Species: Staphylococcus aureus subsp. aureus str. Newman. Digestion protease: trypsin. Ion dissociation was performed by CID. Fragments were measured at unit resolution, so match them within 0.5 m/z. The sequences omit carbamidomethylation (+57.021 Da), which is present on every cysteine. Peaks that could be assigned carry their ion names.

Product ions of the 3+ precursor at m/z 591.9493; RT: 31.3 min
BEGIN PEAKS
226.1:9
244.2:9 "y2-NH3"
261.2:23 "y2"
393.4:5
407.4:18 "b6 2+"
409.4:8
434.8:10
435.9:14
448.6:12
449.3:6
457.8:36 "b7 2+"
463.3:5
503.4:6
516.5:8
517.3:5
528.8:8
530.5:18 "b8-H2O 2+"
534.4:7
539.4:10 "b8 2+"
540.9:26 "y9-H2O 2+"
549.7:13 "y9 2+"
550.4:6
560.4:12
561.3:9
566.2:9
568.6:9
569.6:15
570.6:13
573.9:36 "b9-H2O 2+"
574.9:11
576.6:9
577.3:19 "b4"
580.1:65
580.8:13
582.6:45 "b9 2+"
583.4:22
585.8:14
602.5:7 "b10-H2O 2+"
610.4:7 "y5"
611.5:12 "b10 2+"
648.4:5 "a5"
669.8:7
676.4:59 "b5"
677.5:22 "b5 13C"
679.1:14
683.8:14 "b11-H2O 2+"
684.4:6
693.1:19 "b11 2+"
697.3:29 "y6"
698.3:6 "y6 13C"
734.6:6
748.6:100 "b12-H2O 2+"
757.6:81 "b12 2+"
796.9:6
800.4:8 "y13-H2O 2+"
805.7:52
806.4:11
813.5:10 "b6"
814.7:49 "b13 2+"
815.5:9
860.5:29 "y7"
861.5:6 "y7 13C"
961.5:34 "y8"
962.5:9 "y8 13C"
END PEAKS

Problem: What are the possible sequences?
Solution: RWYAVHTYSGYENK [0.99]

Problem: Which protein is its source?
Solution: Transcription termination/antitermination protein NusG (nusG, P0C1S3), residues 9 to 22.

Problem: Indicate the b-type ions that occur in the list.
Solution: b4, b5, b6, b7, b8, b9, b10, b11, b12 and b13.

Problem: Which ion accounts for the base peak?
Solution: m/z 748.6 is labelled b12-H2O 2+, which refers to the first 12 residues (RWYAVHTYSGYE), charge 2+ after loss of water.